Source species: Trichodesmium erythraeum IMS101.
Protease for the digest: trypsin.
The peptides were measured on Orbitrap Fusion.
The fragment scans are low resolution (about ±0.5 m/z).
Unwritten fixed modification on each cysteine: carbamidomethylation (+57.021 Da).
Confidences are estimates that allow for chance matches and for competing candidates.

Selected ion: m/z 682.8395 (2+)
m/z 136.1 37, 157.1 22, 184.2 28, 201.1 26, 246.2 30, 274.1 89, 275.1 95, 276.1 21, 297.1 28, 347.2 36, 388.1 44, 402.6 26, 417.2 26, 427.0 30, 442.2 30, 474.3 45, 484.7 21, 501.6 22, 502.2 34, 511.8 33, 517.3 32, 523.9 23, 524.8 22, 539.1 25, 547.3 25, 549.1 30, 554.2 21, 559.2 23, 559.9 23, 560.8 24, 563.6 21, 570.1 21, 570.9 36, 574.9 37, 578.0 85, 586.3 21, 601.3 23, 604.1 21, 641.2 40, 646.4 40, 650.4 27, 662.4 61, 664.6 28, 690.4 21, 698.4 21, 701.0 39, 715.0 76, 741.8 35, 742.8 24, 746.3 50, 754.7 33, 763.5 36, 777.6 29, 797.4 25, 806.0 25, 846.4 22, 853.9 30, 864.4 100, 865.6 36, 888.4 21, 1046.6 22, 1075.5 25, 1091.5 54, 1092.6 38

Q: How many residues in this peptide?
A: The peptide has 12 residues.

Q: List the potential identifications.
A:
1) ICNITTGEEVTK: secure

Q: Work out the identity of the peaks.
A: 864.4 = y8, 274.1 = b2, 662.4 = y6, 1091.5 = y10, 388.1 = b3, 1092.6 = y10 iso1, 763.5 = y7, 347.2 = y3, 865.6 = y8 iso1, 246.2 = a2, 846.4 = y8-H2O

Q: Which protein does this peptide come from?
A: Stress protein (Tery_0707, Q118D3), residues 132 to 143.

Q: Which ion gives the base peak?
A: Peak m/z 864.4 -> y8: the last 8 residues (TTGEEVTK), charge 1+.

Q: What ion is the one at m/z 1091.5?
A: The ion observed at m/z 1091.5 is y10. It represents the last 10 residues (NITTGEEVTK), charge 1+.